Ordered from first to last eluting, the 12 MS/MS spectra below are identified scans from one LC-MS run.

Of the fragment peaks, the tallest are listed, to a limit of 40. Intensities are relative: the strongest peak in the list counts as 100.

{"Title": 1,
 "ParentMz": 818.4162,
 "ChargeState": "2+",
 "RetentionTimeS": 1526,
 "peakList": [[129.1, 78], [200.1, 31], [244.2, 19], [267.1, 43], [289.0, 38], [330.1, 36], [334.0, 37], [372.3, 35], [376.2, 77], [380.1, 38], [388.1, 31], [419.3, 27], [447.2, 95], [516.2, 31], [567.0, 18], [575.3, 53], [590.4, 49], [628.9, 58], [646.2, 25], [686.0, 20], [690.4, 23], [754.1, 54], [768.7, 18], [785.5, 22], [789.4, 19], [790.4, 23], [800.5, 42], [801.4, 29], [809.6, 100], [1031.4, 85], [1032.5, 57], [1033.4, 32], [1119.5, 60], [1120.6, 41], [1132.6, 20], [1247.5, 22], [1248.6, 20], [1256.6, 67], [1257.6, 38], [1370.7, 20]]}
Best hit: EHIHSNEVIMTIGR (0.99)
Modifications: none
Elemental formula: C69H114N22O22S
Calculated mass: 1634.8199 Da
Protein's organism: Xenopus laevis
Residues the ladder does not order: N6-E7, I9-T11, I12-R14
Fragment assignments:
267.1 b2
380.1 b3
628.9 y11++
646.2 b11++
690.4 y6
754.1 y13++
789.4 y7
809.6 parent-H2O++
1032.5 y9
1033.4 y9 isotope
1119.5 y10
1120.6 y10 isotope
1256.6 y11
1257.6 y11 isotope

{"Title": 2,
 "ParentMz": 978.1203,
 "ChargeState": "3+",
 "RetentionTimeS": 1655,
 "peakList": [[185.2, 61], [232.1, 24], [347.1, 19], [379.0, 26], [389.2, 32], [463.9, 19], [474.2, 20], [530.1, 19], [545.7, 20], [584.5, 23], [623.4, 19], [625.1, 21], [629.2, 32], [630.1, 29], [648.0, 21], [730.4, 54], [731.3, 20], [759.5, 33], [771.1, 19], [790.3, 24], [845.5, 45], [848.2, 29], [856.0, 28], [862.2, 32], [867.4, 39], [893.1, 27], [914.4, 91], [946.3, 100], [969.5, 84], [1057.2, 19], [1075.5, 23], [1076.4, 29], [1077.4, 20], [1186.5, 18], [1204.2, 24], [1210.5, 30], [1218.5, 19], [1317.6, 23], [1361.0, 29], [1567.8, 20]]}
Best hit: VLGGLGKESQATEDTENQETDTGPQDGR (0.90)
Modifications: none
Elemental formula: C117H190N36O52
Calculated mass: 2931.3330 Da
Residues the ladder does not order: V1-L2, G3-G6, K7-Q10, A11-E16, N17-Q18, G23-Q25, G27-R28
Fragment assignments:
185.2 a2
232.1 y2
347.1 y3
629.2 y6
730.4 y7
731.3 y7 isotope
845.5 y8
946.3 y9
969.5 b10
1075.5 y10
1186.5 y11-NH3
1218.5 y22++
1317.6 y12
1361.0 y26++

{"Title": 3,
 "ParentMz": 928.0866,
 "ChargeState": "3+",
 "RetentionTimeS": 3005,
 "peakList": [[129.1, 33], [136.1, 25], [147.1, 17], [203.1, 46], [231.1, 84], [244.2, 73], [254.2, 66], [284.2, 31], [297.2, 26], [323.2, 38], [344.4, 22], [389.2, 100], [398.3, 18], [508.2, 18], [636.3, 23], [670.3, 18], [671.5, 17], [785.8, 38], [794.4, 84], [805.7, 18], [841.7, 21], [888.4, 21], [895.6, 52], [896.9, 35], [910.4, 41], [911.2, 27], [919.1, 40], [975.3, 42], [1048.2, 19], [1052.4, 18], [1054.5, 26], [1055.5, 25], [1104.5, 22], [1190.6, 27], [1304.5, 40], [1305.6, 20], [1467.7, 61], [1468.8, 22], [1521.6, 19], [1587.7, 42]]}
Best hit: TEISGSLSASFDPSVNSQSNTEMEHK (0.90)
Modifications: none
Elemental formula: C114H180N32O47S
Calculated mass: 2781.2399 Da
Protein's organism: Xenopus laevis
Residues the ladder does not order: T1-E2, I3-S6, S8-D12, P13-V15, S17-Q18, N20-E24
Fragment assignments:
129.1 y1-H2O
147.1 y1
203.1 a2
231.1 b2
284.2 y2
670.3 b7-H2O or y18+++
794.4 y14++
888.4 y7
895.6 b18-H2O++
975.3 y8
1048.2 y19++
1052.4 a11
1104.5 y20++
1190.6 y10
1304.5 y11
1305.6 y11 isotope
1587.7 y14

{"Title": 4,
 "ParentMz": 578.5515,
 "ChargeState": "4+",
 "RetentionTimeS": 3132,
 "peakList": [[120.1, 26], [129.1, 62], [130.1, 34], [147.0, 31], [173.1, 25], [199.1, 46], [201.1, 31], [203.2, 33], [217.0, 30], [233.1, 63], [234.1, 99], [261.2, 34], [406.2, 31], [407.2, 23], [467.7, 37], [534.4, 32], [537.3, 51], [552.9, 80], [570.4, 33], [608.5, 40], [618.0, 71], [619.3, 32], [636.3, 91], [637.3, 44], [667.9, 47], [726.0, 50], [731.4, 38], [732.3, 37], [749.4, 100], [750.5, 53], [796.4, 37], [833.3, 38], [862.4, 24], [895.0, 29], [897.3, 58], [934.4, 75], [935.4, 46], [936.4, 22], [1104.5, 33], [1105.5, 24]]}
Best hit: QGHTLVLLDTEGLGDVEKGDSK (0.99)
Modifications: none
Elemental formula: C98H163N27O37
Calculated mass: 2310.1703 Da
Residues the ladder does not order: Q1-L5, T10-E11, G12-L13, G14-E17, G19-D20
Fragment assignments:
129.1 y1-H2O
147.0 y1
217.0 y2-NH3
234.1 y2
406.2 y4
467.7 y9++
534.4 y5
537.3 b5
552.9 y11++
619.3 b6-NH3
636.3 b6
637.3 b6 isotope
667.9 y13++
731.4 b7-H2O
749.4 b7
750.5 b7 isotope
862.4 b8
934.4 y9
935.4 y9 isotope
1104.5 y11
1105.5 y11 isotope

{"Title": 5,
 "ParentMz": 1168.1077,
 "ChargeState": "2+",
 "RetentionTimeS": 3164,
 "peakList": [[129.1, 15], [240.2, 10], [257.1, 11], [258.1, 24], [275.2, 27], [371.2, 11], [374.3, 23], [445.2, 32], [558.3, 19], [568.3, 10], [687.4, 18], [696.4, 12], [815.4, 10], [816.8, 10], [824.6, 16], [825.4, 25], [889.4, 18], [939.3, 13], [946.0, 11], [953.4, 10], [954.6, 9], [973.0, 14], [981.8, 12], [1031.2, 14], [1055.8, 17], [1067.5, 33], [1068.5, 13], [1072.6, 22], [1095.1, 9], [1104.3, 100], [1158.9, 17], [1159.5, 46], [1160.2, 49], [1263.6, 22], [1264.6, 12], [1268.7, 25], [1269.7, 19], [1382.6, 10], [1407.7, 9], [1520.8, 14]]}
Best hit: KPPNQMQENPVGSLQELAVQK (0.99)
Modifications: none
Elemental formula: C100H167N29O33S
Calculated mass: 2334.2002 Da
Residues the ladder does not order: P3-M6, Q7-E8, P10-V11, G12-S13, Q20-K21
Fragment assignments:
129.1 y1-H2O
257.1 y2-H2O
258.1 y2-NH3
275.2 y2
374.3 y3
445.2 y4
558.3 y5
687.4 y6
696.4 b6
815.4 y7
946.0 b17++
953.4 b8
981.8 b18++
1031.2 b19++
1055.8 y19++
1067.5 b9
1068.5 b9 isotope
1072.6 y10
1095.1 b20++ or y20-H2O++
1104.3 y20++
1159.5 parent-H2O++
1263.6 b11
1264.6 b11 isotope
1268.7 y12
1269.7 y12 isotope
1382.6 y13
1407.7 b13
1520.8 b14

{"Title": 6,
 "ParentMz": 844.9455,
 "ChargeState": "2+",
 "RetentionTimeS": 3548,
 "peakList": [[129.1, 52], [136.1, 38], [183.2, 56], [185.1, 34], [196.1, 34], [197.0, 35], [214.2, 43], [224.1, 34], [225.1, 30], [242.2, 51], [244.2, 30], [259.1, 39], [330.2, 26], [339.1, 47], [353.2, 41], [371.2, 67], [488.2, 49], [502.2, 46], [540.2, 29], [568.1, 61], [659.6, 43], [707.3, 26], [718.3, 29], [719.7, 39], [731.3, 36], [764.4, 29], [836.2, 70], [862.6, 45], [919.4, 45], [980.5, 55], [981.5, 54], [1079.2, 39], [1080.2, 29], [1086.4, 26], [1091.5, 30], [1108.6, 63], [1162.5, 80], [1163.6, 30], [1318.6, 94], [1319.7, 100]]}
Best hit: QLEPIQSEYLNNIK (0.90)
Modifications: none
Elemental formula: C75H121N19O25
Calculated mass: 1687.8781 Da
Residues the ladder does not order: Q1-L2, P4-I5, S7-E8, Y9-L10, N11-K14
Fragment assignments:
129.1 y1-H2O
136.1 immonium Y
214.2 a2
224.1 b2-H2O
242.2 b2
353.2 b3-H2O
371.2 b3
488.2 y4
764.4 y6
836.2 parent-H2O++
980.5 y8
1091.5 y9-NH3
1108.6 y9
1318.6 y11

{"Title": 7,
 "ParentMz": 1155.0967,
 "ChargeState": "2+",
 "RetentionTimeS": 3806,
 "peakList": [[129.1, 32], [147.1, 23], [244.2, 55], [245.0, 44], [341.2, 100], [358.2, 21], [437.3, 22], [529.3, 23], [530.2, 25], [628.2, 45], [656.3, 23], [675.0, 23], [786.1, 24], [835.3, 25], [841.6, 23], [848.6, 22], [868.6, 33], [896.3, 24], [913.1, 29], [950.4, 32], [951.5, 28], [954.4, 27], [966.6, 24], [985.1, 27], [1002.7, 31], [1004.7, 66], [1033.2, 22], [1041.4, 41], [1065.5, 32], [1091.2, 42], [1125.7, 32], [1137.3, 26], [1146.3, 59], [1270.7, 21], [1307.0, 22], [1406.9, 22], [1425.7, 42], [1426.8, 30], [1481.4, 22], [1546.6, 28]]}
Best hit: AAVAWEAGKPLSMEEVEVAPPK (0.90)
Modifications: none
Elemental formula: C104H165N25O32S
Calculated mass: 2308.1773 Da
Residues the ladder does not order: A1-E6, A7-K9, P10-E14, V16-A19
Fragment assignments:
129.1 y1-H2O
147.1 y1
244.2 y2
341.2 y3
628.2 b6
786.1 b15++
841.6 y16++
868.6 y8
985.1 b19++
1146.3 parent-H2O++
1425.7 y13
1426.8 y13 isotope

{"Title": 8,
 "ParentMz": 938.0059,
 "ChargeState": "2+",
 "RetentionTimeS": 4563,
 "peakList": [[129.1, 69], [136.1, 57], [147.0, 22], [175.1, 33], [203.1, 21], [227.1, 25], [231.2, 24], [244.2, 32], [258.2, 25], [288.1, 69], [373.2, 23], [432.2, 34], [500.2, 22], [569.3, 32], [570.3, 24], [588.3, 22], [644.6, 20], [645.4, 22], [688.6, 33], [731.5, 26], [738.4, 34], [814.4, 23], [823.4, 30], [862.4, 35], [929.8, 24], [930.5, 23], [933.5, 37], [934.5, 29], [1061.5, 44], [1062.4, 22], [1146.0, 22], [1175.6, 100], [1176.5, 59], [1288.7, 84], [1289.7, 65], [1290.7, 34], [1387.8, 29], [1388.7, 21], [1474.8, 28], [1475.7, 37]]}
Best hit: TEGLSVLNQAMSVIKER (0.99)
Modifications: none
Elemental formula: C79H139N23O27S
Calculated mass: 1873.9931 Da
Residues the ladder does not order: T1-E2, S12-I14, K15-E16
Fragment assignments:
175.1 y1
203.1 a2
231.2 b2
288.1 b3
373.2 a4
432.2 y3
569.3 b6-H2O
588.3 y10++
731.5 y6
738.4 y13++
814.4 b8
823.4 y15++
862.4 y7
933.5 y8
1061.5 y9
1062.4 y9 isotope
1175.6 y10
1176.5 y10 isotope
1288.7 y11
1289.7 y11 isotope
1387.8 y12
1388.7 y12 isotope
1474.8 y13

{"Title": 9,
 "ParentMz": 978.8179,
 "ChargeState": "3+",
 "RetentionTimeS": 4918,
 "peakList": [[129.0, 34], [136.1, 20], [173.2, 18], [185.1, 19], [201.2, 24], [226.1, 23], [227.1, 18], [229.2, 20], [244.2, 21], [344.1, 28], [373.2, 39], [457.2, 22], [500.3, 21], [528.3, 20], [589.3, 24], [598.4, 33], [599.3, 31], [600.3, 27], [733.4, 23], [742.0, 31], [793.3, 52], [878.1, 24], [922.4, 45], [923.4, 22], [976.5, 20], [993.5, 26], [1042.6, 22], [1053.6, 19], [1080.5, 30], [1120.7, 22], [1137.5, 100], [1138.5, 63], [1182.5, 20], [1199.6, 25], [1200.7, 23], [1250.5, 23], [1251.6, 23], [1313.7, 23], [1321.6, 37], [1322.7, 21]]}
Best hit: VEDLAAEQNTQITSIAIGSAEGFNQAEK (0.99)
Modifications: none
Elemental formula: C124H200N34O48
Calculated mass: 2933.4254 Da
Protein's organism: Xenopus laevis
Residues the ladder does not order: V1-E2, A6-Q11, I12-I15, G22-F23, N24-K28
Fragment assignments:
129.0 y1-H2O
201.2 a2
229.2 b2
344.1 b3
457.2 b4
500.3 a5
528.3 b5
589.3 y5
742.0 b14-H2O++
793.3 y7
922.4 y8
923.4 y8 isotope
976.5 y9-NH3
993.5 y9
1080.5 y10
1137.5 y11
1138.5 y11 isotope
1182.5 b11-NH3
1199.6 b11
1200.7 b11 isotope
1250.5 y12
1321.6 y13
1322.7 y13 isotope

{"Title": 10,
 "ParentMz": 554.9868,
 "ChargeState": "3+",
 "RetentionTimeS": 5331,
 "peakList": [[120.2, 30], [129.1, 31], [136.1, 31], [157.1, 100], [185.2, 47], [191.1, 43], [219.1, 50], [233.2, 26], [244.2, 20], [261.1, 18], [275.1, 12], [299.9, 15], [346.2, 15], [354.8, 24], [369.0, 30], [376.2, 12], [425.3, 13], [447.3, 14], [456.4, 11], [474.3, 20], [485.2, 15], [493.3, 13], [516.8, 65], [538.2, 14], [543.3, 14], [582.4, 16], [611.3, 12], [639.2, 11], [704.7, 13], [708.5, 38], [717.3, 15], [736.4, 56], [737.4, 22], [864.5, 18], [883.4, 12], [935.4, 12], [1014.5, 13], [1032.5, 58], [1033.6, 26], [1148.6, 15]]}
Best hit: AIAFLDPAFSELLKK (0.99)
Modifications: none
Elemental formula: C80H127N17O21
Calculated mass: 1661.9392 Da
Protein's organism: Xenopus laevis
Residues the ladder does not order: A1-I2, F4-D6, S10-L13
Fragment assignments:
120.2 immonium F
129.1 y1-H2O
157.1 a2
185.2 b2
275.1 y2
474.3 b9++
516.8 y9++
704.7 y12++
717.3 y6
864.5 y7
935.4 y8
1032.5 y9

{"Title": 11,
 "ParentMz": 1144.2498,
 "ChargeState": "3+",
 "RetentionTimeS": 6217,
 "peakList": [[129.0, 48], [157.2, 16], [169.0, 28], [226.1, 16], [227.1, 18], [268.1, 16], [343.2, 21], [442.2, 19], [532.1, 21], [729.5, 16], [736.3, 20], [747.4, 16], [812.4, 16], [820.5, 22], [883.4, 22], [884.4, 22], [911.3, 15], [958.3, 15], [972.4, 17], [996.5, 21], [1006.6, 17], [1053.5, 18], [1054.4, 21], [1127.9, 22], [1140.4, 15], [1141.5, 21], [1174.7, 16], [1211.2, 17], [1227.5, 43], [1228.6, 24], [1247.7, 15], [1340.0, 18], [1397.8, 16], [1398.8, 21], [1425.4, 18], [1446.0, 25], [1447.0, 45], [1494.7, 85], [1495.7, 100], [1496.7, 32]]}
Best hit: AITNSLELATENGHTSIAIPAVSSGIFGFPMER (0.90)
Modifications: none
Elemental formula: C151H240N40O49S
Calculated mass: 3429.7239 Da
Protein's organism: Xenopus laevis
Residues the ladder does not order: A1-S16, I17-I19, A21-V22, G28-F29, P30-R33
Fragment assignments:
268.1 b3-H2O
442.2 y7++
532.1 y4
736.3 y6
820.5 b16++
883.4 y7
996.5 y8
1053.5 y9
1227.5 y11
1228.6 y11 isotope
1397.8 y13
1494.7 y14

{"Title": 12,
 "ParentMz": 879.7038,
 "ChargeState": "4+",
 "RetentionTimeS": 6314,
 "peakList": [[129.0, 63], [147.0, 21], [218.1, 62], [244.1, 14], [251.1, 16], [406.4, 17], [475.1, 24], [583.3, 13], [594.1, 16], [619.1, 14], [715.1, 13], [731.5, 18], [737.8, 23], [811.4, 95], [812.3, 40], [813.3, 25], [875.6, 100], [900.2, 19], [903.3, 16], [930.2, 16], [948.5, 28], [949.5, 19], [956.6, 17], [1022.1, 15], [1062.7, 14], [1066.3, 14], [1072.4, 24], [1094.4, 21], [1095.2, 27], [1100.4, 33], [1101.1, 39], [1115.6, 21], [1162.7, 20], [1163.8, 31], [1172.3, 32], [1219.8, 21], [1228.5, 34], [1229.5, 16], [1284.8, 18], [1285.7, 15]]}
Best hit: ELKDDLKGDLSGNFEHIMVSLILHPAYFDAK (0.90)
Modifications: none
Elemental formula: C160H247N39O48S
Calculated mass: 3514.7806 Da
Residues the ladder does not order: E1-D4, D5-N13, F14-E15, V19-I22, P25-D29
Fragment assignments:
129.0 y1-H2O
147.0 y1
218.1 y2
244.1 b4++
406.4 y7++
583.3 b5-H2O
619.1 y16+++
737.8 y13++ or b20-H2O+++
811.4 y7
812.3 y7 isotope
875.6 parent-H2O++++
900.2 b16++
948.5 y8
949.5 y8 isotope
956.6 b17++
1022.1 b18++
1062.7 b19-H2O++
1066.3 y18++
1100.4 b29+++
1162.7 b21-H2O++
1228.5 b22++
1284.8 b23++

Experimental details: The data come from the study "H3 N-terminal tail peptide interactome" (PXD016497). Origin (species): Xenopus laevis. The peptides result from digestion with trypsin. The spectra come from Orbitrap Fusion, and fragmentation was by HCD. Fragment m/z values are accurate only to about 0.5.